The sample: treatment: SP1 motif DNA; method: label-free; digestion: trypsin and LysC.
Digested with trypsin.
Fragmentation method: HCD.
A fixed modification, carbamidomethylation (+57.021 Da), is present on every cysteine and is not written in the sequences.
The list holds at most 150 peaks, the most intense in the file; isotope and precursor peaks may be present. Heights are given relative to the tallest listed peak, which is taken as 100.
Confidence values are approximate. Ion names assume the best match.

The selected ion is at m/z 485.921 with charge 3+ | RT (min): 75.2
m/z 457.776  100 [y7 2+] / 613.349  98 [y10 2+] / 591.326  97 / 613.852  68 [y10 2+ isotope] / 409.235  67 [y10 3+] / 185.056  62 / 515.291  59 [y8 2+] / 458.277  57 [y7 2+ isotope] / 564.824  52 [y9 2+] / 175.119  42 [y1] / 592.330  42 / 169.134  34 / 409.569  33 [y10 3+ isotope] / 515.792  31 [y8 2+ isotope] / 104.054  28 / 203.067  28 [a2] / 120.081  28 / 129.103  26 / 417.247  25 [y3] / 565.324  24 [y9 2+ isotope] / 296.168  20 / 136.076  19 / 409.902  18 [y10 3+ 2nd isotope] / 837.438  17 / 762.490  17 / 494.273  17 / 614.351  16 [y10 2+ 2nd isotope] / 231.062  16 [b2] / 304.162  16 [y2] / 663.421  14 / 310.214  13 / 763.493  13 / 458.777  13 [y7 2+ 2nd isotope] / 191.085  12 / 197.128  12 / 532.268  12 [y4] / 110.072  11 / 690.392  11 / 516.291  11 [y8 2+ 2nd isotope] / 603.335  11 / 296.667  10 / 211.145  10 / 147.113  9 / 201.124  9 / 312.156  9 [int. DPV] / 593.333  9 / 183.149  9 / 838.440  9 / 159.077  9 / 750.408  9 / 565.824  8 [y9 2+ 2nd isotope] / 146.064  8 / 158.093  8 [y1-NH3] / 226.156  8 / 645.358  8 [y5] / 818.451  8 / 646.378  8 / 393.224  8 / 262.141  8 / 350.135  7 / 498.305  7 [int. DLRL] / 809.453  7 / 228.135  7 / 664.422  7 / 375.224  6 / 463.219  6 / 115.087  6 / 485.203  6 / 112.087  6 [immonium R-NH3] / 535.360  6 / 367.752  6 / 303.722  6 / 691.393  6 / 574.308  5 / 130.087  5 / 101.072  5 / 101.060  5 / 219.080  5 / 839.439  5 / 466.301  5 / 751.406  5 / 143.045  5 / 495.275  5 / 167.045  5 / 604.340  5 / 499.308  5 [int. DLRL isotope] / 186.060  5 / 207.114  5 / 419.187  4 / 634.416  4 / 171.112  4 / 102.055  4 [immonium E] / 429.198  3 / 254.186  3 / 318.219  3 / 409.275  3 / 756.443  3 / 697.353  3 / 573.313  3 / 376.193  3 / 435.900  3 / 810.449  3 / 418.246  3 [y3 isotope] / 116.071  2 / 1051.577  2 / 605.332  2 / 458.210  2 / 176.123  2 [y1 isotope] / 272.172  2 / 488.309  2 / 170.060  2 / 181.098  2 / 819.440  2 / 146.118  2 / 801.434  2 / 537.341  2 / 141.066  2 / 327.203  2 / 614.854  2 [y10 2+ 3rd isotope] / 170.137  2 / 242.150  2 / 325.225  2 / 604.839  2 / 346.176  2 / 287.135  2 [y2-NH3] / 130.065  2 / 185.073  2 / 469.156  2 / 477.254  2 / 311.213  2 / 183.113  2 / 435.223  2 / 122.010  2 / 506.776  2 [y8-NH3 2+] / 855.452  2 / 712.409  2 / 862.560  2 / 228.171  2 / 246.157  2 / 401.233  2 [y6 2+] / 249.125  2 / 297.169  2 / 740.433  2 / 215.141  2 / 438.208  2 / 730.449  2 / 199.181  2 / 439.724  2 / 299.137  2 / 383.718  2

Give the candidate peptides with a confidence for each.
DDPVDLRLDIER
Reliability: 99%
Probable second peptide in the scan: PKPLVVQVPTFAR, 3+, precursor 484.63. Ions: b2 226.16, y2 246.16, y3 393.22, y4 494.27, b5 535.36, y5 591.33, y6 690.39, b7 762.49, y7 818.45